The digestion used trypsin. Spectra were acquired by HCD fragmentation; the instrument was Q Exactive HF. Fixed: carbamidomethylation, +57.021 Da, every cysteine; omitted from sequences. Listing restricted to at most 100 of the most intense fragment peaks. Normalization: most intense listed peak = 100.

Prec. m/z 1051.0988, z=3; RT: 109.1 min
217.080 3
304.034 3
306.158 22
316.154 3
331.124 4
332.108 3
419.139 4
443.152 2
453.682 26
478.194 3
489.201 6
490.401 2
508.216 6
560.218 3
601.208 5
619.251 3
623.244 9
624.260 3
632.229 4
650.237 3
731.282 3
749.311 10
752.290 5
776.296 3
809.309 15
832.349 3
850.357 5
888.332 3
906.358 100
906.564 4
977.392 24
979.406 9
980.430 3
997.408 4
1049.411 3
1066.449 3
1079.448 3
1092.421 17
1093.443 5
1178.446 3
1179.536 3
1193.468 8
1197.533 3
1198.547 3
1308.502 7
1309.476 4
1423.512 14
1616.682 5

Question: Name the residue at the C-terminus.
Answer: R, arginine.

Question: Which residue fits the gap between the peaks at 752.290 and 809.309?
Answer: Subtraction gives 57.019, which matches the residue mass of glycine (G) (57.021).

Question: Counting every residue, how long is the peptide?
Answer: 30 amino acid residues.

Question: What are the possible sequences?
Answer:
1. SAGDFGDVTFSLSDTDLDDTDAPGEDSDMR (firm, 99%)

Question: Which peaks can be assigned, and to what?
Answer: {"internal DT": 217.08, "y2": 306.16, "b4": 331.12, "internal DTD": 332.11, "internal SDTD": 419.14, "y8++": 453.68, "b5": 478.19, "y9++": 489.20, "y4": 508.22, "internal PGEDSD": 601.21, "y5": 623.24, "b7-H2O": 632.23, "b7": 650.24, "b8": 749.31, "y6": 752.29, "y7": 809.31, "b9-H2O": 832.35, "b9": 850.36, "y8": 906.36, "y9": 977.39, "b10-H2O": 979.41, "b10": 997.41, "b11-H2O": 1066.45, "y10": 1092.42, "b12-H2O": 1179.54, "y11": 1193.47, "b12": 1197.53, "b12 iso1": 1198.55, "y12": 1308.50, "y13": 1423.51}

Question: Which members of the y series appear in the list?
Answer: y2, y4, y5, y6, y7, y8, y9, y10, y11, y12 and y13.

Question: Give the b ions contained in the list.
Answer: b4, b5, b7, b8, b9, b10 and b12.